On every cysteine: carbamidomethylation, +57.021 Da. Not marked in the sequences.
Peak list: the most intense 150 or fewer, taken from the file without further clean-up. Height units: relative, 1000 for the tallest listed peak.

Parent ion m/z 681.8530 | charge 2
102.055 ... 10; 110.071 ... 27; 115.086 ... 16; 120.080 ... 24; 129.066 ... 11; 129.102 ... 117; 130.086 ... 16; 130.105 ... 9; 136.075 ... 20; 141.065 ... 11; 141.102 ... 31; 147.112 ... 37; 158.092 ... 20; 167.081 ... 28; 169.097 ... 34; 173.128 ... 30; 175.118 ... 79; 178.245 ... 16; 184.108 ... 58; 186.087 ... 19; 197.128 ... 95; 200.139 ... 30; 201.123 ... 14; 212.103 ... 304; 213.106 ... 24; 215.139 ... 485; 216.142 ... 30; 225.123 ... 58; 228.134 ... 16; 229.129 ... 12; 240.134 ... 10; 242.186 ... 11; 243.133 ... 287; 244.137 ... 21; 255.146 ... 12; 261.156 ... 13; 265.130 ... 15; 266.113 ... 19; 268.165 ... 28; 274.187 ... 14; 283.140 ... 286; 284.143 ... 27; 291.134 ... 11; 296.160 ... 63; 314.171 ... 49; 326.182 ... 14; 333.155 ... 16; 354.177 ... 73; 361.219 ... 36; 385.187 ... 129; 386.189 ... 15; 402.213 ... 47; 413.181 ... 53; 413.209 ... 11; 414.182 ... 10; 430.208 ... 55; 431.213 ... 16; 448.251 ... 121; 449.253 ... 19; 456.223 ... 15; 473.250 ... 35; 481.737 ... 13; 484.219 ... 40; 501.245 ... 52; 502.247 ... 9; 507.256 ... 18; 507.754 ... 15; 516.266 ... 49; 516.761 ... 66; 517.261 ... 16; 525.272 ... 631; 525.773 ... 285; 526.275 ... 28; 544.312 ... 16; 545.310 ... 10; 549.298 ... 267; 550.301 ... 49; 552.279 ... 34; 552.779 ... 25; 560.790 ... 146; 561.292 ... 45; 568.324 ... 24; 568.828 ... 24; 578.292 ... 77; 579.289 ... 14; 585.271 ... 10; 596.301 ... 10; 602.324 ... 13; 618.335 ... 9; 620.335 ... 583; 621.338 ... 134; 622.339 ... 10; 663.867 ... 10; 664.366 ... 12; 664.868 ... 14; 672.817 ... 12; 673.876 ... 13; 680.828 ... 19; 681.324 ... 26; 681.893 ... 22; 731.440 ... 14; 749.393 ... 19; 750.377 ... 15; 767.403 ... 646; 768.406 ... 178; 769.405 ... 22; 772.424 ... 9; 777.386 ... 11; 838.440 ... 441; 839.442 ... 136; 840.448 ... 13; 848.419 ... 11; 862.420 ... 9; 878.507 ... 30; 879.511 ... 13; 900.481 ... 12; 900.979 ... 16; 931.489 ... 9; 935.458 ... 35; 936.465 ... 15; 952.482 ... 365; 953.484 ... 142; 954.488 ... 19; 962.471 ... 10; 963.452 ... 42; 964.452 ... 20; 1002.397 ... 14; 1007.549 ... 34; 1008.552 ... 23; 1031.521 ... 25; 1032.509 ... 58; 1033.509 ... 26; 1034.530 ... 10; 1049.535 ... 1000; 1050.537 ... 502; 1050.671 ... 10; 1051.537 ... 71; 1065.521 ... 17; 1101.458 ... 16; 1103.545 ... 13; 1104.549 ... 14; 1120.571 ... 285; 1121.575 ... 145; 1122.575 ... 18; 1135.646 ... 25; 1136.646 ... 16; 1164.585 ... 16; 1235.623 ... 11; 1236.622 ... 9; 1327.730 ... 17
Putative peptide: EIAPNAFATSSVR
Probability correct: 99%
Elemental formula: C59H95N17O20 | Monoisotopic mass: 1361.6939 Da | Precursor neutral mass: 1361.691 Da
Peak annotations:
| m/z | ion |
|---|---|
| 1049.535 | y10 |
| 767.403 | y7 |
| 620.335 | y6 |
| 1050.537 | y10 M+1 |
| 215.139 | a2 |
| 838.440 | y8 |
| 952.482 | y9 |
| 212.103 | int. PN |
| 243.133 | b2 |
| 283.140 | int. APN |
| 1120.571 | y11 |
| 549.298 | y5 |
| 768.406 | y7 M+1 |
| 560.790 | y11²⁺ |
| 1121.575 | y11 M+1 |
| 953.484 | y9 M+1 |
| 839.442 | y8 M+1 |
| 621.338 | y6 M+1 |
| 448.251 | y4 |
| 175.118 | y1 |
| 578.292 | b6-H2O |
| 354.177 | int. APNA |
| 1051.537 | y10 M+2 |
| 516.761 | y10-NH3²⁺ |
| 296.160 | b3-H2O |
| 184.108 | int. PN-CO |
| 225.123 | b2-H2O |
| 1032.509 | y10-NH3 |
| 430.208 | int. PNAF |
| 501.245 | int. PNAFA |
| 314.171 | b3 |
| 550.301 | y5 M+1 |
| 516.266 | y10-H2O²⁺ |
| 561.292 | y11²⁺ M+1 |
| 361.219 | y3 |
| 935.458 | y9-NH3 |
| 552.279 | y11-NH3²⁺ |
| 169.097 | int. AP |
| 141.102 | int. AP-CO |
| 216.142 | a2 M+1 |
| 284.143 | int. APN M+1 |
| 1033.509 | y10-NH3 M+1 |
| 1031.521 | y10-H2O |
| 552.779 | y11-NH3²⁺ M+1 |
| 213.106 | int. PN M+1 |
| 120.080 | immonium F |
| 769.405 | y7 M+2 |
| 244.137 | b2 M+1 |
| 158.092 | y1-NH3 |
| 749.393 | y7-H2O |
| 954.488 | y9 M+2 |
| 186.087 | int. NA |
| 449.253 | y4 M+1 |
| 1122.575 | y11 M+2 |
| 507.256 | b5-H2O |
| 517.261 | y10-NH3²⁺ M+1 |
| 431.213 | int. PNAF M+1 |
| 333.155 | int. NAF |
| 936.465 | y9-NH3 M+1 |
| 750.377 | y7-NH3 |
| 1104.549 | y11-NH3 M+1 |
| 274.187 | y2 |
| 602.324 | y6-H2O |
| 840.448 | y8 M+2 |
| 1103.545 | y11-NH3 |
| 622.339 | y6 M+2 |
| 102.055 | a1 |
| 596.301 | b6 |
| 502.247 | int. PNAFA M+1 |
Likely also present: NIKEFGSIVTVR (2+), giving b2 228.134, y7 731.440, y8 878.507, y9 1007.549, y10 1135.646

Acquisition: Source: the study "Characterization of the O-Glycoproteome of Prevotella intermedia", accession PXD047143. Sample from Prevotella intermedia ATCC 25611 = DSM 20706. Sample details: strain: ATCC 25611. The proteins underwent trypsin digestion. The instrument in this experiment was Orbitrap Fusion Lumos.